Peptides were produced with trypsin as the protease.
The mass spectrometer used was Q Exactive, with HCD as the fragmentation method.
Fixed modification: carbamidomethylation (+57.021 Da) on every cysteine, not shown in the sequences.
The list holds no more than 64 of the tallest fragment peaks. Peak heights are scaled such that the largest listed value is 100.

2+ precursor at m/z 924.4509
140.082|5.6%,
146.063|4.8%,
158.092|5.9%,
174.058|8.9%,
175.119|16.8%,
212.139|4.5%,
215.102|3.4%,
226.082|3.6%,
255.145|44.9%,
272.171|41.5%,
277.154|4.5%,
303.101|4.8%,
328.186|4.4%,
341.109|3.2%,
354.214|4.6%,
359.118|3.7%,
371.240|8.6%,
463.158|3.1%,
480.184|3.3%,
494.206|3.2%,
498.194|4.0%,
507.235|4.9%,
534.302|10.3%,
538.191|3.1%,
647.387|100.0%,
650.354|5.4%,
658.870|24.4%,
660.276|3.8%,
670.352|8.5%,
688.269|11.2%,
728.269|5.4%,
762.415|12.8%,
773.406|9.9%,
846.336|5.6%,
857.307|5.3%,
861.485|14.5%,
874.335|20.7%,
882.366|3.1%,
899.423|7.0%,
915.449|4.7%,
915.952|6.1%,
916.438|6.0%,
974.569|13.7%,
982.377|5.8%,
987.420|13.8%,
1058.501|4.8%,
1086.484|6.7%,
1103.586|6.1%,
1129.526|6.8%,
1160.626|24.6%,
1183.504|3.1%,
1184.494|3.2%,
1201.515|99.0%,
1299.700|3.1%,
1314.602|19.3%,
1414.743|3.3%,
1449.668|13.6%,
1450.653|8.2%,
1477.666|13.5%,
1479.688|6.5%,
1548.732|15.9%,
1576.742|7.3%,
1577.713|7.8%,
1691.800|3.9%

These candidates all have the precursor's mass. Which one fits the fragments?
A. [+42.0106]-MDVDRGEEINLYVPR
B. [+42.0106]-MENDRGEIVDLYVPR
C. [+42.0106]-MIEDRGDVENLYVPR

Candidate B, [+42.0106]-MENDRGEIVDLYVPR.

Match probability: 99%
Ions assigned:
* 175.119 = y1
* 272.171 = y2
* 371.240 = y3
* 534.302 = y4
* 647.387 = y5
* 762.415 = y6
* 861.485 = y7
* 974.569 = y8
* 1160.626 = y10
* 658.870 = y11++
* 773.406 = y13++
* 174.058 = b1
* 303.101 = b2
* 688.269 = b5
* 874.335 = b7
* 987.420 = b8
* 1086.484 = b9
* 1201.515 = b10
* 1314.602 = b11
* 1477.666 = b12
* 1576.742 = b13
* 158.092 = y1-NH3
* 255.145 = y2-NH3
* 354.214 = y3-NH3
* 1299.700 = y11-NH3
* 650.354 = y11-NH3++
* 1414.743 = y12-NH3
* 728.269 = b6-NH3
* 857.307 = b7-NH3
* 1183.504 = b10-H2O
* 1184.494 = b10-NH3
* 146.063 = a1
* 660.276 = a5
* 846.336 = a7
* 1449.668 = a12
* 1548.732 = a13
* 915.449 = precursor-H2O++
* 215.102 = internal VD
* 277.154 = internal LY
* 328.186 = internal IVD
* 341.109 = internal END-H2O
* 359.118 = internal END
* 915.952 = precursor-H2O++ iso1